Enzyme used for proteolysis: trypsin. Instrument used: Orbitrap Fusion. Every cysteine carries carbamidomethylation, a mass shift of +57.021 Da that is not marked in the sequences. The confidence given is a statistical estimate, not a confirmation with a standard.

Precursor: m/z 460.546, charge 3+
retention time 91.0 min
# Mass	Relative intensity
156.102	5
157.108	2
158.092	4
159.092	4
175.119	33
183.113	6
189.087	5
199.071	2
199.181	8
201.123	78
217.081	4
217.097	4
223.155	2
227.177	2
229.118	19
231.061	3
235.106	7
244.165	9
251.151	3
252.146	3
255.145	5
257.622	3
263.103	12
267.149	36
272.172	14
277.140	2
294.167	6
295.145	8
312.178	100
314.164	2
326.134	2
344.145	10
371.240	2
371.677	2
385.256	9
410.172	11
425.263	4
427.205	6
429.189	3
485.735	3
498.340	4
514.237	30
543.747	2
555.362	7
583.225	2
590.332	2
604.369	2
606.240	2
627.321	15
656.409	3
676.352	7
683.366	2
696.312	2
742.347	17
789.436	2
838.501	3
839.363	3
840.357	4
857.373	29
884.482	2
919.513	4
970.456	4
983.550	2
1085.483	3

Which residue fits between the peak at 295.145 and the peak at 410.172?
The match is aspartate (D): gap 115.027, residue mass 115.027.

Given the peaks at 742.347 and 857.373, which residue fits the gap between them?
That is a gap of 115.026, so it matches aspartate (D) (residue mass 115.027).

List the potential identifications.
1. FFDIDDISDHR	almost certain, 99%

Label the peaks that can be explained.
ion	m/z
y1-H2O	157.108
y1-NH3	158.092
y1	175.119
int. IS-H2O	183.113
int. IS	201.123
int. DI	229.118
int. DD	231.061
int. FD-CO	235.106
y4^2	257.622
int. FD	263.103
a2	267.149
y2-H2O	294.167
b2	295.145
y2	312.178
y5^2	314.164
int. DID	344.145
y6^2	371.677
b3	410.172
y3	427.205
y7^2	429.189
y8^2	485.735
y4	514.237
y5	627.321
y6	742.347
y7-H2O	839.363
y7	857.373
y8	970.456
y9	1085.483
Probable second peptide in the scan: DTTTVRPIVAETGLLPR, 4+, precursor 460.51. Ions: b2 217.081, y2 272.172, y3 385.256, y4 498.340, y5 555.362, y6 656.409, b8 884.482, b9 983.550